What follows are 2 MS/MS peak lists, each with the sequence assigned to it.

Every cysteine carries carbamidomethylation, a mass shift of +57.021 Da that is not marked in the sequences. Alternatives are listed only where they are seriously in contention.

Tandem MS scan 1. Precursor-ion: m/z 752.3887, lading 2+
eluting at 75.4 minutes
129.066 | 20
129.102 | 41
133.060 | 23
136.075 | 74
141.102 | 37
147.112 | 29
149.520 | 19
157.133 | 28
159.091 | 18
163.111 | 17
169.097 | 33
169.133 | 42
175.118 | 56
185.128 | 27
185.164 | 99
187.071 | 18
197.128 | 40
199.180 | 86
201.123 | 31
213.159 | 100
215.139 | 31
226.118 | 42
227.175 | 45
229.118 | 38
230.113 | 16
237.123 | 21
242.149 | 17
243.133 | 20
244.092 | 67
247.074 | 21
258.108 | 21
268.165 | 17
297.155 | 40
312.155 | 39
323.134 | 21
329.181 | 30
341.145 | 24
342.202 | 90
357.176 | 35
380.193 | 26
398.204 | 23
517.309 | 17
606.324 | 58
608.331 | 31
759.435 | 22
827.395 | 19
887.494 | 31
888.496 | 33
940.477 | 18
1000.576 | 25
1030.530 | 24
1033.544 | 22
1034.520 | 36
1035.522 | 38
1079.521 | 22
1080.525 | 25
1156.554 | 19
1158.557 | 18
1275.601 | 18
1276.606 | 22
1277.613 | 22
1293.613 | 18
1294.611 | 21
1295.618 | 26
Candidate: AGDLLAEIDPSQFK 90%
Precursor mass error: +0.8 ppm
Peak assignments: 147.112 [y1], 606.324 [y5], 1034.520 [y9], 129.066 [b2], 244.092 [b3], 357.176 [b4], 129.102 [y1-H2O], 329.181 [a4], 1035.522 [y9 iso1]

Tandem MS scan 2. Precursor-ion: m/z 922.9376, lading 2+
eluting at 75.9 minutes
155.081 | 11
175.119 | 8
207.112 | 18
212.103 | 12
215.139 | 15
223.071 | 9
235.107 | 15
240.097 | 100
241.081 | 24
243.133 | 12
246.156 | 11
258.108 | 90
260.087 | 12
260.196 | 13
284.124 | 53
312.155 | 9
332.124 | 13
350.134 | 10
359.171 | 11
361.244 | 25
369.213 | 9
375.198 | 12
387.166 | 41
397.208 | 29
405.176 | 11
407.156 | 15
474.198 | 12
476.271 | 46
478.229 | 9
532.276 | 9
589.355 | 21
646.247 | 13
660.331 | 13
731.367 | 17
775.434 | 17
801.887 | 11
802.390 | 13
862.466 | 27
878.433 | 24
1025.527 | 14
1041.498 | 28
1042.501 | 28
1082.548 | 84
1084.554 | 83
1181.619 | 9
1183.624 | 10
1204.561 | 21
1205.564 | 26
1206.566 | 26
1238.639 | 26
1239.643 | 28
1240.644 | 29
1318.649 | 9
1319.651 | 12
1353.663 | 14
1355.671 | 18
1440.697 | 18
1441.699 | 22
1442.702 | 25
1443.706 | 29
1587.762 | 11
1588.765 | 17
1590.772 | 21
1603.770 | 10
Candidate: EQFSDGVGYSWIDTLK 99%
Precursor mass error: -1.2 ppm
Peak assignments: 260.196 [y2], 361.244 [y3], 476.271 [y4], 589.355 [y5], 775.434 [y6], 862.466 [y7], 1025.527 [y8], 1082.548 [y9], 1181.619 [y10], 1238.639 [y11], 1353.663 [y12], 1440.697 [y13], 1587.762 [y14], 258.108 [b2], 405.176 [b3], 240.097 [b2-H2O], 241.081 [b2-NH3], 387.166 [b3-H2O], 474.198 [b4-H2O], 646.247 [b6-H2O], 207.112 [internal FS-CO], 215.139 [internal TL], 235.107 [internal FS], 260.087 [internal SDG], 332.124 [internal FSD-H2O], 350.134 [internal FSD], 407.156 [internal FSDG], 1239.643 [y11 iso1], 1240.644 [y11 iso2], 1441.699 [y13 iso1], 1442.702 [y13 iso2], 1443.706 [y13 iso3], 1588.765 [y14 iso1]
Probably mixed in: LEPGELYYFAGIDEAR (2+), giving 175.119 [y1], 243.133 [b2], 246.156 [y2], 375.198 [y3], 397.208 [b4], 660.331 [y6], 731.367 [y7], 878.433 [y8], 1041.498 [y9], 1204.561 [y10]

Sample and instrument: In terms of species, the sample is from Escherichia coli. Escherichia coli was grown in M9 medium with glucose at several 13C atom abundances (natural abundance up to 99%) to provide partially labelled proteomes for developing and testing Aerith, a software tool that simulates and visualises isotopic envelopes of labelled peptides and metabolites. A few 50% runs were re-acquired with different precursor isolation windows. Experimental condition: material: cells; medium: M9 minimal medium with glucose; extract: TCA-acetone protein extract, FASP tryptic digest; treatment: 13C-glucose labelling; dose: 5% 13C atom abundance. Protease: trypsin. Instrument and fragmentation method: Orbitrap Fusion, HCD.